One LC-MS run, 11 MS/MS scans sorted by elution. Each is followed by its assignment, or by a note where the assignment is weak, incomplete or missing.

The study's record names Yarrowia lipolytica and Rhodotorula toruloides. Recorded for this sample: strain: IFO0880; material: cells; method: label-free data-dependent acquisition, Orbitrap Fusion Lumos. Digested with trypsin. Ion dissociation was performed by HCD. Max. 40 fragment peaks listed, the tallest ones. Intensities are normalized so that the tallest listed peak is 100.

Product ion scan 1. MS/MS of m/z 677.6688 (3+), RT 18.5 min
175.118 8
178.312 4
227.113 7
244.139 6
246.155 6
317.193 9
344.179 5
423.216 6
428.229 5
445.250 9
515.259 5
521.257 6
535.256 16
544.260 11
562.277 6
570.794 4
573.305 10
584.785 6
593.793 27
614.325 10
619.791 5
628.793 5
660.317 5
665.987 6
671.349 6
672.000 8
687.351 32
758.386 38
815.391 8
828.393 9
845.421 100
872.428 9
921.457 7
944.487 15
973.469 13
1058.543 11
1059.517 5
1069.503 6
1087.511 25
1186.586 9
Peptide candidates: {"SRPSSVGSGGTNVSANQQAAR": 0.99}
Peak labels:
* 175.12 = y1
* 227.11 = b2-NH3
* 244.14 = b2
* 246.16 = y2
* 317.19 = y3
* 344.18 = y6++
* 423.22 = y8++
* 428.23 = b4
* 445.25 = y4
* 515.26 = b5
* 521.26 = y10-NH3++
* 535.26 = b12-H2O++
* 544.26 = b12++
* 573.31 = y5
* 584.79 = b13-H2O++
* 593.79 = b13++
* 614.33 = b6
* 628.79 = b14-NH3++
* 671.35 = b7
* 672.00 = precursor-NH3+++
* 687.35 = y6
* 758.39 = b8
* 815.39 = b9
* 828.39 = y8-NH3
* 845.42 = y8
* 872.43 = b10
* 944.49 = y9
* 973.47 = b11
* 1058.54 = y10
* 1059.52 = a12
* 1069.50 = b12-H2O
* 1087.51 = b12
* 1186.59 = b13

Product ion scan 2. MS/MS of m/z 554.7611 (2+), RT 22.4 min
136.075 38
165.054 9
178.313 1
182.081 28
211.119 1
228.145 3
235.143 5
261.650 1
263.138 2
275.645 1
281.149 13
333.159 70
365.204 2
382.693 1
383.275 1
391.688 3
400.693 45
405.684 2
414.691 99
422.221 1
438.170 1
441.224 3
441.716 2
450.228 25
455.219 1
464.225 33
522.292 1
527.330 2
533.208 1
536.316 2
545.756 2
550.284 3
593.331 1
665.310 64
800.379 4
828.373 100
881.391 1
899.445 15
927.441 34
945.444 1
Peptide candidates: {"ARHGGADYVY": 0.99}
Peak labels:
* 136.08 = immonium Y
* 182.08 = y1
* 211.12 = b2-NH3
* 228.15 = b2
* 263.14 = y2-H2O
* 275.65 = b6++
* 281.15 = y2
* 333.16 = b7++
* 365.20 = b3
* 405.68 = b8-H2O++
* 414.69 = b8++
* 422.22 = b4
* 455.22 = b9-H2O++
* 464.23 = b9++
* 522.29 = a6
* 545.76 = precursor-H2O++
* 550.28 = b6
* 665.31 = b7
* 800.38 = a8
* 828.37 = b8
* 899.45 = a9
* 927.44 = b9

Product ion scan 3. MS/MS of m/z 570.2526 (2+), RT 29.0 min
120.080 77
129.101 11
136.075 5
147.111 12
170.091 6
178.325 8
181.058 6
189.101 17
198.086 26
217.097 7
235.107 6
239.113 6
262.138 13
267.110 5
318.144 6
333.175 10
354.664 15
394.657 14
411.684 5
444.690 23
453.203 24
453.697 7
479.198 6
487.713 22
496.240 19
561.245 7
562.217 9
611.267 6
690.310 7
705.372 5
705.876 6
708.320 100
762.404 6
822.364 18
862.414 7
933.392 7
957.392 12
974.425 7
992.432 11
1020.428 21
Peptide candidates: {"FST(-h2o)NPDYADK": 0.85}
Peak labels:
* 120.08 = immonium F
* 129.10 = y1-H2O
* 136.08 = immonium Y
* 147.11 = y1
* 170.09 = internal-T(-h2o)N-CO
* 198.09 = internal-T(-h2o)N
* 217.10 = b2-H2O
* 235.11 = b2
* 262.14 = y2
* 318.14 = b3
* 333.18 = y3
* 354.66 = y6++
* 411.68 = y7++
* 444.69 = y8-NH3++
* 453.20 = y8++
* 487.71 = y9-H2O++
* 496.24 = y4
* 561.25 = precursor-H2O++
* 562.22 = internal-PDYAD
* 611.27 = y5
* 690.31 = y6-H2O
* 708.32 = y6
* 822.36 = y7
* 974.43 = y9-H2O
* 992.43 = y9

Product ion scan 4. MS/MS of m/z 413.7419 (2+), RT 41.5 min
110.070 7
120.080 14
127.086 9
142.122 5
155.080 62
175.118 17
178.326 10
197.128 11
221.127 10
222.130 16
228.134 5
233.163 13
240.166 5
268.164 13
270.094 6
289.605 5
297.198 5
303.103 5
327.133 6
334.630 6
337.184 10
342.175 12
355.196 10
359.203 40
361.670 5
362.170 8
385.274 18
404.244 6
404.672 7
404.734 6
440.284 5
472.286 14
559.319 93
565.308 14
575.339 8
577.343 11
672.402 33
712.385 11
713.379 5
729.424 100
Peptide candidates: {"PGISIPSR": 0.50, "PGISLPSR": 0.50}
I/L variants: identical fragment masses.
Peak labels (top candidate):
* 127.09 = a2
* 155.08 = b2
* 175.12 = y1
* 228.13 = y4-NH3++
* 268.16 = b3
* 337.18 = b4-H2O
* 342.18 = y3-NH3
* 355.20 = b4
* 359.20 = y3
* 404.73 = precursor-H2O++
* 472.29 = y4
* 559.32 = y5
* 672.40 = y6
* 729.42 = y7

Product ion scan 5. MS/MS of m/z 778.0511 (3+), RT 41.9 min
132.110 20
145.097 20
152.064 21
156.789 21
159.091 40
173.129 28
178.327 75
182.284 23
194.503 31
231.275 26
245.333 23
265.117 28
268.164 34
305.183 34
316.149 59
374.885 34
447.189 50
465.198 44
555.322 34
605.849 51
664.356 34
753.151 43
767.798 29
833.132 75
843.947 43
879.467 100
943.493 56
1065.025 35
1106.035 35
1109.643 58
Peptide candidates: {"MANEQAM(ox)TEVTPTVNAGGRLPK isolated at M+1": 0.90}
Peak labels:
* 555.32 = y11++
* 605.85 = y12++
* 843.95 = y16++
* 879.47 = y17++
* 943.49 = y18++
* 1109.64 = y11

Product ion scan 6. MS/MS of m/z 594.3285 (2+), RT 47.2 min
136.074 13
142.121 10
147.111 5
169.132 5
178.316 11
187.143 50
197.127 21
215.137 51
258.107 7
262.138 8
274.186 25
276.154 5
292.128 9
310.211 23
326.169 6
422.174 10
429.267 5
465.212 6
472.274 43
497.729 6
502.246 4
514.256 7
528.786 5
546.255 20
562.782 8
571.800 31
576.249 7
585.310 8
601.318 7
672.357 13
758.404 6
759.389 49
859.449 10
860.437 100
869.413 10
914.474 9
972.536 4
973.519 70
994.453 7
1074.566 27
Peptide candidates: {"ITITSAQ(deam)PLDK": 0.99}
Peak labels:
* 147.11 = y1
* 187.14 = a2
* 197.13 = b2-H2O
* 215.14 = b2
* 262.14 = y2
* 310.21 = b3-H2O
* 326.17 = internal-PLD
* 429.27 = b4
* 472.27 = y4
* 528.79 = y10-H2O++
* 601.32 = y5
* 672.36 = y6
* 759.39 = y7
* 860.44 = y8
* 973.52 = y9
* 1074.57 = y10

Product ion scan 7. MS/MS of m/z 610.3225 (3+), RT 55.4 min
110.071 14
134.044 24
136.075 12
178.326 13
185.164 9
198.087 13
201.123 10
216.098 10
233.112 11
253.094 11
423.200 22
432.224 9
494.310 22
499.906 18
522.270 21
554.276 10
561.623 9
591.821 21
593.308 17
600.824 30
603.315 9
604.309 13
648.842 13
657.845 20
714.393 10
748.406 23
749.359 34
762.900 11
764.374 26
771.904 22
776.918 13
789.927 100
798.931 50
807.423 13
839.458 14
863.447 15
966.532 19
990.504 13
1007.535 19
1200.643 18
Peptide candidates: {"HDAVVAGNVLIHPTATVD": 0.50, "HDAVVAGNVIIHPTATVD": 0.50}
I/L variants: identical fragment masses.
Peak labels (top candidate):
* 110.07 = immonium H
* 134.04 = y1
* 201.12 = internal-TV
* 233.11 = y2
* 253.09 = b2
* 423.20 = b4
* 432.22 = b9++
* 522.27 = b5
* 593.31 = b6
* 748.41 = b15++
* 764.37 = b8
* 789.93 = b16-H2O++
* 798.93 = b16++
* 839.46 = b17-H2O++
* 863.45 = b9
* 966.53 = y9

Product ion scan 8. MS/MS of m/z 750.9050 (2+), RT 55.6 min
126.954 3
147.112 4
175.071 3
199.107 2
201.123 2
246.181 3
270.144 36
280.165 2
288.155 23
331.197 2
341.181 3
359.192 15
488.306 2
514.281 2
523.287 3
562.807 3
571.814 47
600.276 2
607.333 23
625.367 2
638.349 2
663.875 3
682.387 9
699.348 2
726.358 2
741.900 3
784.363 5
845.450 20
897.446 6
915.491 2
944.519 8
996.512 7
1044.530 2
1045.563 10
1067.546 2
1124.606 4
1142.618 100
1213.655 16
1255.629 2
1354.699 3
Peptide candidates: {"SSIAPTVYGHEIVK": 0.99}
Peak labels:
* 147.11 = y1
* 175.07 = b2
* 199.11 = internal-PT
* 201.12 = internal-SI
* 246.18 = y2
* 270.14 = b3-H2O
* 288.16 = b3
* 331.20 = a4
* 341.18 = b4-H2O
* 359.19 = b4
* 488.31 = y4
* 514.28 = y9-H2O++
* 523.29 = y9++
* 562.81 = y10-H2O++
* 571.81 = y10++
* 607.33 = y11++
* 625.37 = y5
* 638.35 = b7-H2O
* 663.88 = y12++
* 682.39 = y6
* 741.90 = precursor-H2O++
* 845.45 = y7
* 944.52 = y8
* 1045.56 = y9
* 1124.61 = y10-H2O
* 1142.62 = y10
* 1213.66 = y11
* 1255.63 = b12
* 1354.70 = b13

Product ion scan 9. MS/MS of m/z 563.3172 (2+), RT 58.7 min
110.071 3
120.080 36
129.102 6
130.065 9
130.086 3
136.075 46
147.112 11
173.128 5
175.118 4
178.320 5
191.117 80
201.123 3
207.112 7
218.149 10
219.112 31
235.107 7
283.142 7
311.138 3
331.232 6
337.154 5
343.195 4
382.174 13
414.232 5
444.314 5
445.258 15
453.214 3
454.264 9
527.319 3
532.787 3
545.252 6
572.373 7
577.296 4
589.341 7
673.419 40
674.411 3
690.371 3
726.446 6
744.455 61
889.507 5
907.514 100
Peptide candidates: {"AFYATQLIAK": 0.99}
Peak labels:
* 120.08 = immonium F
* 129.10 = y1-H2O
* 130.09 = y1-NH3
* 136.08 = immonium Y
* 147.11 = y1
* 191.12 = a2
* 201.12 = y2-NH3
* 207.11 = internal-YA-CO
* 218.15 = y2
* 219.11 = b2
* 235.11 = internal-YA
* 283.14 = internal-FY-CO
* 311.14 = internal-FY
* 331.23 = y3
* 343.20 = internal-TQL
* 382.17 = b3
* 414.23 = internal-ATQL
* 444.31 = y4
* 445.26 = y8-H2O++
* 453.21 = b4
* 454.26 = y8++
* 572.37 = y5
* 673.42 = y6
* 726.45 = y7-H2O
* 744.46 = y7
* 889.51 = y8-H2O
* 907.51 = y8

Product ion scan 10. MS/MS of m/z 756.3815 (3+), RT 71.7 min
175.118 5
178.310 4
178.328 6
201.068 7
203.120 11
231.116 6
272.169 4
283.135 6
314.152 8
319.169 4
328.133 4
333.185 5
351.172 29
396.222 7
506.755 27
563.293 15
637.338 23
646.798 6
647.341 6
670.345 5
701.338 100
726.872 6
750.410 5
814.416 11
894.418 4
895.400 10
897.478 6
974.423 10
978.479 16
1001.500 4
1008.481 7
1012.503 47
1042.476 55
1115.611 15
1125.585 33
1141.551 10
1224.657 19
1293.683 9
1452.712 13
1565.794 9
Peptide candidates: {"LADRVDAGVDLVC(nem)IPAM(ox)NPR isolated at M+1": 0.85}
Peak labels:
* 175.12 = y1
* 272.17 = y2
* 328.13 = internal-VC(nem)
* 351.17 = y6++
* 506.76 = b10++
* 563.29 = b11++
* 637.34 = y6-CH4SO
* 670.35 = b6
* 701.34 = y6
* 814.42 = y7
* 897.48 = b9
* 978.48 = y8-CH4SO
* 1012.50 = b10
* 1042.48 = y8
* 1125.59 = b11
* 1141.55 = y9
* 1224.66 = b12
* 1452.71 = b13
* 1565.79 = b14

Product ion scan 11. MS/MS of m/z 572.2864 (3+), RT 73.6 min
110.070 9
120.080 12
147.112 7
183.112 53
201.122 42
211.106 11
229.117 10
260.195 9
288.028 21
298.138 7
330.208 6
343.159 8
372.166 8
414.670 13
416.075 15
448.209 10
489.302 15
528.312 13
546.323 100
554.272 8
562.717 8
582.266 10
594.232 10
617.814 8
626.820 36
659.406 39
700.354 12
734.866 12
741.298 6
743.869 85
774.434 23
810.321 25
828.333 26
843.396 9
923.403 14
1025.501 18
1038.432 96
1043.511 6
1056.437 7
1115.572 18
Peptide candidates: {"EVSFHC(nem)LDLGTQLK": 0.99}
Peak labels:
* 110.07 = immonium H
* 120.08 = immonium F
* 147.11 = y1
* 201.12 = a2
* 211.11 = b2-H2O
* 229.12 = b2
* 260.20 = y2
* 298.14 = b3-H2O
* 330.21 = y6++
* 372.17 = internal-SFH
* 414.67 = b6++
* 489.30 = y4
* 528.31 = y5-H2O
* 546.32 = y5
* 582.27 = b5-H2O
* 594.23 = internal-HC(nem)LD
* 617.81 = y10-H2O++
* 626.82 = y10++
* 659.41 = y6
* 700.35 = y11++
* 734.87 = y12-H2O++
* 743.87 = y12++
* 774.43 = y7
* 810.32 = b6-H2O
* 828.33 = b6
* 923.40 = b7-H2O
* 1038.43 = b8-H2O
* 1056.44 = b8
* 1115.57 = y9